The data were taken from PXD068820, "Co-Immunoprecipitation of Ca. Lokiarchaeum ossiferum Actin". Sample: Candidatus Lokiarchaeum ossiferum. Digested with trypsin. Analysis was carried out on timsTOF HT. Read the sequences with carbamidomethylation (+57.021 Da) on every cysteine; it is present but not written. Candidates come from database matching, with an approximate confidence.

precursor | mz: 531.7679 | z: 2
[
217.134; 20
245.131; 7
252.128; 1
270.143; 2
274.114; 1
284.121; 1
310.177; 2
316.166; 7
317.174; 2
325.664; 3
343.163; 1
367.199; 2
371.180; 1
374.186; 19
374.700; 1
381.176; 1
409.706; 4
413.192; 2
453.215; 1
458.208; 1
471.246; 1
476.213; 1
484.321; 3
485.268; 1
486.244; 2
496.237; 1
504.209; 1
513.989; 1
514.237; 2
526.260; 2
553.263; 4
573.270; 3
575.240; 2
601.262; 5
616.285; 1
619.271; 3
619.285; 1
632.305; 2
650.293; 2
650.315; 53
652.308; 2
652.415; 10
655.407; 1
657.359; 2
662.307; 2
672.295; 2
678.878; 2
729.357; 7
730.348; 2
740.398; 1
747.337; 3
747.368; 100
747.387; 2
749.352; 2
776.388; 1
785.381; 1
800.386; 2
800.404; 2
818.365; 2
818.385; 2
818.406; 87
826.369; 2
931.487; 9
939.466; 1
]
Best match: MIAPPGEGYK, confident
Modified residues: none
Molecular formula: C48H75N11O14S
Intensity explained: 81%
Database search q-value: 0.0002
Measured neutral mass: 1061.521 Da
Fragment annotation: 310.18 [y2 +YK] | 367.20 [y3 +G] | 496.24 [y4 +E] | 553.26 [y5 +G] | 650.32 [y6 +P] | 325.66 [y6++] | 747.37 [y7 +P] | 374.19 [y7++] | 818.41 [y8 +A] | 409.71 [y8++] | 931.49 [y9 +I] | 245.13 [b2 +MI] | 316.17 [b3 +A] | 632.31 [y6-H2O] | 729.36 [y7-H2O] | 730.35 [y7-NH3] | 800.39 [y8-H2O] | 217.13 [a2] | 381.18 [int. PPGE] | 504.21 [int. PGEGY] | 601.26 [int. PPGEGY]